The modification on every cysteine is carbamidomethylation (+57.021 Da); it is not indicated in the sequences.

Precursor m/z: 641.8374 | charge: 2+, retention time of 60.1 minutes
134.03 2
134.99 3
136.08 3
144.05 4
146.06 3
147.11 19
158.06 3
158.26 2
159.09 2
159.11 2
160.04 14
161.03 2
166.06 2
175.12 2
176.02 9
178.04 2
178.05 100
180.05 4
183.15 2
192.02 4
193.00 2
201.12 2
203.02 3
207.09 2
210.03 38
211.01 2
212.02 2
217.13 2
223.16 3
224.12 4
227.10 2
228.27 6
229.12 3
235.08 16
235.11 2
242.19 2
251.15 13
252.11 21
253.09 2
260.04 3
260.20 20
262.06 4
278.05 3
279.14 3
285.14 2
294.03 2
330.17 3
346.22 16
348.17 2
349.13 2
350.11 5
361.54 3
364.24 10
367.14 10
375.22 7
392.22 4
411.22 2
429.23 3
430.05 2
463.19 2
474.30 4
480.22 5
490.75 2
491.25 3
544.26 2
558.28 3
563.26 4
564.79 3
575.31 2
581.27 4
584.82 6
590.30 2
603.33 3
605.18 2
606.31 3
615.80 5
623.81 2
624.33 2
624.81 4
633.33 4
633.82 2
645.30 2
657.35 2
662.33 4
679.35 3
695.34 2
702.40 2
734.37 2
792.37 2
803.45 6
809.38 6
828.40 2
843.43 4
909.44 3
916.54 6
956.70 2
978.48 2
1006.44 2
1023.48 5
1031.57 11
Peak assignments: 147.11: y1; 260.20: y2; 375.22: y3; 474.30: y4; 603.33: y5; 702.40: y6; 803.45: y7; 916.54: y8; 1031.57: y9; 584.82: y10++; 252.11: b2; 367.14: b3; 480.22: b4; 581.27: b5; 809.38: b7; 1023.48: b9; 242.19: y2-H2O; 235.08: b2-NH3; 349.13: b3-H2O; 350.11: b3-NH3; 463.19: b4-NH3; 563.26: b5-H2O; 662.33: b6-H2O; 1006.44: b9-NH3; 224.12: a2; 633.33: prec-NH3++; 330.17: int(DLT); 429.23: int(DLTV)
Possible sequences:
  NHDLTVEVDLK, 0.99
Modifications: none
Elemental formula: C55H91N15O20
Calculated monoisotopic mass: 1281.6565 Da
Precursor mass error: +2.9 ppm
Explained intensity: 34%
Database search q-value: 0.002
Residues whose order the peaks leave open: none

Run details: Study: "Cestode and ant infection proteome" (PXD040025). The origin of the sample is Temnothorax nylanderi. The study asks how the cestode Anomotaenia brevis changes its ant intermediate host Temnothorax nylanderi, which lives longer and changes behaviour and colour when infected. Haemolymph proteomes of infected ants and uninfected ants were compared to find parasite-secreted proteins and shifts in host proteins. Proteins were cut into peptides with trypsin. Instrument: Q Exactive HF, HCD.